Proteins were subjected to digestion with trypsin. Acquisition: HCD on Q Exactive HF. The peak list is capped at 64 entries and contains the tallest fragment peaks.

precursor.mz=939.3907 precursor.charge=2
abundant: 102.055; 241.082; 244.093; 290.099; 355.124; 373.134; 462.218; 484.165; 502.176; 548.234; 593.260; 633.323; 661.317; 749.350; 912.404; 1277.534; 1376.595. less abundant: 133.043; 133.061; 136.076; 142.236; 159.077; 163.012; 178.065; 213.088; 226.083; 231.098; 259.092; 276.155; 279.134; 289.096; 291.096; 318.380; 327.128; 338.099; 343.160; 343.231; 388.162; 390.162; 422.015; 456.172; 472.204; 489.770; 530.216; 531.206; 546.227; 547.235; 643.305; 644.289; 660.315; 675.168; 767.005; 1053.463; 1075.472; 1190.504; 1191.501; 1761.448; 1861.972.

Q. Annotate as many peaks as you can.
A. 276.155 -> y2; 462.218 -> y4; 593.260 -> y5; 749.350 -> y7; 912.404 -> y8; 1075.472 -> y9; 1190.504 -> y10; 1277.534 -> y11; 1376.595 -> y12; 259.092 -> b2; 373.134 -> b3; 502.176 -> b4; 241.082 -> b2-H2O; 355.124 -> b3-H2O; 484.165 -> b4-H2O; 102.055 -> a1; 231.098 -> a2; 226.083 -> internal EN-H2O; 244.093 -> internal EN; 343.160 -> internal NEV; 472.204 -> internal ENEV; 136.076 -> Y immonium; 1191.501 -> y10 13C

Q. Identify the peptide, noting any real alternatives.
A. EENEVSDYYGVMGEEK
Confidence: 0.99

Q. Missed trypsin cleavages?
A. No site was missed.